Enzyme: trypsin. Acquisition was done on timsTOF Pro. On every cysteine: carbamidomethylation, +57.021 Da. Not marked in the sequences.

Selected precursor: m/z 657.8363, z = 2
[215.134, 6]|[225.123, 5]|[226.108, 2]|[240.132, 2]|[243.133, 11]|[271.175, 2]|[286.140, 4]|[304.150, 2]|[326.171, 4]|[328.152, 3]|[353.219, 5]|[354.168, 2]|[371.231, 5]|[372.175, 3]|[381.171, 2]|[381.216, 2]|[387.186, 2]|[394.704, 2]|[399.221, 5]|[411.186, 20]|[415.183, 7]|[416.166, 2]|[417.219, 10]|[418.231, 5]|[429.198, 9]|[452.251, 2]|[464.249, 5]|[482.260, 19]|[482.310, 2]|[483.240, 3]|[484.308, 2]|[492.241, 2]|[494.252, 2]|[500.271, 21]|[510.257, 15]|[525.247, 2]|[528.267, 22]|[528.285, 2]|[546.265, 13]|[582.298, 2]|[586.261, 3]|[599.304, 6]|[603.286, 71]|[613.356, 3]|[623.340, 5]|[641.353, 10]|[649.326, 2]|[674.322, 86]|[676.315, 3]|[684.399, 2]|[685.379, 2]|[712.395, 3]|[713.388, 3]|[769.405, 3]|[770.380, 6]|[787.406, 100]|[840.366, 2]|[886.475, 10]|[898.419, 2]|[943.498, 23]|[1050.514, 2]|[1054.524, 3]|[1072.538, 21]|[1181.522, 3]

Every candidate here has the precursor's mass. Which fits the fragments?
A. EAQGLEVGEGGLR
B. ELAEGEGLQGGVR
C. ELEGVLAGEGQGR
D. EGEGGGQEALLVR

(C)

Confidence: 0.99
Marked peaks:
| m/z | ion |
|---|---|
| 225.123 | b2-18 |
| 243.133 | b2 |
| 286.140 | internal EGV |
| 354.168 | b3-18 |
| 372.175 | b3 |
| 399.221 | internal LEGV |
| 411.186 | b4-18 |
| 417.219 | y4 |
| 429.198 | b4 |
| 500.271 | a5 |
| 510.257 | b5-18 |
| 528.267 | b5 |
| 546.265 | y5 |
| 586.261 | y6-17 |
| 603.286 | y6 |
| 613.356 | a6 |
| 623.340 | b6-18 |
| 641.353 | b6 |
| 649.326 | prec-17^2 |
| 674.322 | y7 |
| 712.395 | b7 |
| 769.405 | b8 |
| 770.380 | y8-17 |
| 787.406 | y8 |
| 886.475 | y9 |
| 943.498 | y10 |
| 1054.524 | y11-18 |
| 1072.538 | y11 |